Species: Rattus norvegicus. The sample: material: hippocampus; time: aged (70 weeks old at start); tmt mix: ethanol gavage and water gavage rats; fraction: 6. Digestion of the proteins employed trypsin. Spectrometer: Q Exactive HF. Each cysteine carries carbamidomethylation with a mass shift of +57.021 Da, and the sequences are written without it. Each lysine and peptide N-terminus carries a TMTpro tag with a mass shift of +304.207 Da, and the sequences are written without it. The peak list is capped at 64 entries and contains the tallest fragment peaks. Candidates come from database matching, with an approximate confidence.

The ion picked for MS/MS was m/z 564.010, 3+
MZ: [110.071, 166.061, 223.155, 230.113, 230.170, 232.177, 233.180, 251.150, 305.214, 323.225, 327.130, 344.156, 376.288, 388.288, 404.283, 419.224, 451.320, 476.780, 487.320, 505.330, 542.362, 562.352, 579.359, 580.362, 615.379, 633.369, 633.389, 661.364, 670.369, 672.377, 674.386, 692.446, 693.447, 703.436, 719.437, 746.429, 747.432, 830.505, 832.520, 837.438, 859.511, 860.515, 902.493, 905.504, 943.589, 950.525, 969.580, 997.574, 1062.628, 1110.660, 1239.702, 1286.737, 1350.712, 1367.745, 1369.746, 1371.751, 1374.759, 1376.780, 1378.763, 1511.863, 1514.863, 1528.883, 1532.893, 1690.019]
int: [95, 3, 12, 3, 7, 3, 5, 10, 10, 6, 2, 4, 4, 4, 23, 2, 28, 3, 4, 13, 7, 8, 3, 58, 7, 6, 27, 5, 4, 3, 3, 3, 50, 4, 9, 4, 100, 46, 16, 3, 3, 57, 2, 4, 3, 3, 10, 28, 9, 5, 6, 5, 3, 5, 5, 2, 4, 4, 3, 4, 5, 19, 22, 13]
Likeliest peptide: VTQNIHIEK [0.99]
Modified residues: only the fixed ones; Bond coverage: 8 of 8; Species: Rattus norvegicus; Precursor neutral mass: 1689.008 Da
Identified fragments: 110.071: H immonium; 223.155: internal IH-28; 230.113: internal TQ; 251.150: internal IH; 305.214: whole tag; 344.156: internal TQN; 376.288: a1; 404.283: b1; 451.320: y1; 487.320: b2-18; 505.330: b2; 562.352: y2-18; 580.362: y2; 615.379: b3-18; 633.389: b3; 693.447: y3; 719.437: a4; 747.432: b4; 830.505: y4; 832.520: a5; 860.515: b5; 943.589: y5; 969.580: a6; 997.574: b6; 1110.660: b7; 1239.702: b8; 1286.737: y8; 1690.019: p